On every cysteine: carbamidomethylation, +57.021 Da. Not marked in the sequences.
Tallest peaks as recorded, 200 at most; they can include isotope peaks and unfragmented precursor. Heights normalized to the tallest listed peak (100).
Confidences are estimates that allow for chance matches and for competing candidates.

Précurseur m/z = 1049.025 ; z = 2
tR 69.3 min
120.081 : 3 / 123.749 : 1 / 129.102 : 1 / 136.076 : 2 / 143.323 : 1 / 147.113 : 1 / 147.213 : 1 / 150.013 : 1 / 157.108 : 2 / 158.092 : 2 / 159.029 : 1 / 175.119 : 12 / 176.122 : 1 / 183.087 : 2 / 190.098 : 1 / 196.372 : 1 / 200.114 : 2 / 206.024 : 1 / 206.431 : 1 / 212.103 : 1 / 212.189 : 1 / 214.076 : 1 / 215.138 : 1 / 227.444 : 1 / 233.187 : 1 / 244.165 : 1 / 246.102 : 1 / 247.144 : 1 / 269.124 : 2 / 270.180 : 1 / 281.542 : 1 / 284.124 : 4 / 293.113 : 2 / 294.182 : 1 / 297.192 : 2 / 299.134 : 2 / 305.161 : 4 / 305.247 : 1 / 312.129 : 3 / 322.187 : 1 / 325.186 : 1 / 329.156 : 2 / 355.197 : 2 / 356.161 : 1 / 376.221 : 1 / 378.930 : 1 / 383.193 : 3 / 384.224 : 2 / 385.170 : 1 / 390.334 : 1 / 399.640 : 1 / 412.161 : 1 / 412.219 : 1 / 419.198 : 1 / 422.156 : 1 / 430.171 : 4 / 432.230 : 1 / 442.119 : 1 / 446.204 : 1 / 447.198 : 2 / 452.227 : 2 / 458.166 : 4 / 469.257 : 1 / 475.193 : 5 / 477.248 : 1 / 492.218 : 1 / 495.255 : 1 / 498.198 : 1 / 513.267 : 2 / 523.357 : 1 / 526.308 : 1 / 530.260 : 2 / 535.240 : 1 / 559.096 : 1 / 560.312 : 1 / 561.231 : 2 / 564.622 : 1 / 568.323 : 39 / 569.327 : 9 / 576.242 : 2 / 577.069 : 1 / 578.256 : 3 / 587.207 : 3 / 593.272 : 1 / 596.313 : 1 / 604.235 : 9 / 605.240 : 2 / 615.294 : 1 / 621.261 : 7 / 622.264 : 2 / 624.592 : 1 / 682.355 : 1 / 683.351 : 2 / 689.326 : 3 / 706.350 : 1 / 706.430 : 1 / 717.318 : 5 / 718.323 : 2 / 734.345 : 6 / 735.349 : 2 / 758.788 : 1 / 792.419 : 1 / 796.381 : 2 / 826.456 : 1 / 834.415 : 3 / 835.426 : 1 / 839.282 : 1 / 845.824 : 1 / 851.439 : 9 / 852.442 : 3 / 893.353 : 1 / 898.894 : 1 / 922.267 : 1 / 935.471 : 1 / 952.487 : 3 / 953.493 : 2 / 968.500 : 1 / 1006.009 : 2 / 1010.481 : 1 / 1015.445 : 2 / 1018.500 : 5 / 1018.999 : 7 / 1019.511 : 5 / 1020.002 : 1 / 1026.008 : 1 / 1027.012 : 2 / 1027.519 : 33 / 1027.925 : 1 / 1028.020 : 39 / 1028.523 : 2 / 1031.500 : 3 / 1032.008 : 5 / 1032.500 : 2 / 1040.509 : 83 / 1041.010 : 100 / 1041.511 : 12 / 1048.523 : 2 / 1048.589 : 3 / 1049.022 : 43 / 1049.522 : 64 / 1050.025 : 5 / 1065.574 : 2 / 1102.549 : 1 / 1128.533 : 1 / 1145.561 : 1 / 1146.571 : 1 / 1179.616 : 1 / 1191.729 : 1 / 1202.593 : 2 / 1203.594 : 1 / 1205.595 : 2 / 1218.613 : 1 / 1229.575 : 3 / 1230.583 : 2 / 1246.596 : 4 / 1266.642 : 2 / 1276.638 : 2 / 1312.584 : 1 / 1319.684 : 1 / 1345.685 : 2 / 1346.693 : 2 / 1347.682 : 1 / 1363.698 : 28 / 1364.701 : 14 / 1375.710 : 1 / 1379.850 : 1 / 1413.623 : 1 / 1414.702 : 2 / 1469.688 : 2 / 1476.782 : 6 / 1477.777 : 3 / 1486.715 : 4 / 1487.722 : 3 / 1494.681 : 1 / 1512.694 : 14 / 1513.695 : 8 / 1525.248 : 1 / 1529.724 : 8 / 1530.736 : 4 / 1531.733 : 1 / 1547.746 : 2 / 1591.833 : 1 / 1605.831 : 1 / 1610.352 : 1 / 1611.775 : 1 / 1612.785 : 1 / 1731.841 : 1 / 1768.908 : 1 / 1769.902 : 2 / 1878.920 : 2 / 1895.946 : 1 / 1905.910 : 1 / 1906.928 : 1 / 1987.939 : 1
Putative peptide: [Carbamyl]-REYEIPSNLTPADVFFR
Estimated probability: 99%
Not ruled out: none close
Modified residues: carbamylation on the N-terminus
Elemental formula: C95H141N25O29
Theoretical neutral mass: 2096.0327 Da
Matched intensity: 73%
Protein: Nuclear pore complex protein Nup133 (NUP133, Q8WUM0)
Order not fixed by the main ion series: P11-A12
Matched peaks:
1041.010	precursor-NH3++ isotope
1040.509	precursor-NH3++
1049.522	precursor++ isotope
1049.022	precursor++
568.323	y4
1363.698	y12
1364.701	y12 isotope
1512.694	b13-NH3
175.119	y1
1041.511	precursor-NH3++ 2nd isotope
604.235	b4-NH3
851.439	y7
569.327	y4 isotope
1529.724	b13
1513.695	b13-NH3 isotope
621.261	b4
1476.782	y13
734.345	b5
1050.025	precursor++ 2nd isotope
475.193	b3-NH3
717.318	b5-NH3
284.124	internal PAD
1530.736	b13 isotope
305.161	y2-NH3
1246.596	b10
834.415	y7-NH3
1477.777	y13 isotope
383.193	internal PADV
952.487	y8
120.081	Imm-F
312.129	b2-NH3
852.442	y7 isotope
1229.575	b10-NH3
513.267	internal PSNLT
200.114	b1
293.113	internal EY
530.260	internal PADVF
1266.642	y11
718.323	b5-NH3 isotope
605.240	b4-NH3 isotope
1346.693	y12-H2O isotope
1065.574	y9
136.076	Imm-Y
953.493	y8 isotope
452.227	y3-NH3
158.092	y1-NH3
157.108	y1-H2O
1015.445	b8-NH3
1414.702	b12
299.134	internal PSN
329.156	b2
1345.685	y12-H2O
683.351	y5
1230.583	b10-NH3 isotope
735.349	b5 isotope
622.264	b4 isotope
412.219	internal IPSN
1905.910	b16-NH3
469.257	y3
422.156	internal EYE
1145.561	b9
706.350	a5
615.294	b10-NH3++
1906.928	b16-NH3 isotope
1605.831	y14
1612.785	b14-NH3 isotope
1531.733	b13 2nd isotope
492.218	b3
1611.775	b14-NH3
1146.571	b9 isotope
682.355	y12++
593.272	a4
1218.613	a10
247.144	internal VF
322.187	y2
385.170	internal TPAD
535.240	internal EYEI
176.122	y1 isotope
1179.616	y10
1128.533	b9-NH3
835.426	y7-NH3 isotope
215.138	internal LT

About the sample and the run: Organism(s): Homo sapiens. Enzymatic digestion was performed using trypsin. Ions fragmented via HCD.